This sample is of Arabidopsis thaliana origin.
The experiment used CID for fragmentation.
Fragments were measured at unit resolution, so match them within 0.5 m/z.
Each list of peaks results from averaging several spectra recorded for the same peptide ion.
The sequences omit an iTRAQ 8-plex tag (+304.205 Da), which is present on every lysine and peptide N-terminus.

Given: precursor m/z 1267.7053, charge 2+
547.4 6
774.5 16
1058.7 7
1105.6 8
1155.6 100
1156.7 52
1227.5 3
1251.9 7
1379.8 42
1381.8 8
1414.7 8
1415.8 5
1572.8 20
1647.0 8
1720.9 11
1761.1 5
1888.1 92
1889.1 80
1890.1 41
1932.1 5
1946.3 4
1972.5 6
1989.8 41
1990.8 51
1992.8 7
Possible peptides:
#1 AAVTPAFAAQFPGLNGLGLSTAR (0.90)
Calculated monoisotopic mass: 2533.3960 Da
Residues whose order the peaks leave open: A1-T4, P5-F7, A8-F11, G13-L14, G16-G18, L19-R23
Annotated peaks: {"1155.6": "y12", "1888.1": "y19", "1889.1": "y19 13C", "1156.7": "y12 13C", "1379.8": "b11", "1572.8": "y16", "774.5": "y8", "1647.0": "b14", "1058.7": "y11", "547.4": "y5", "1761.1": "b15"}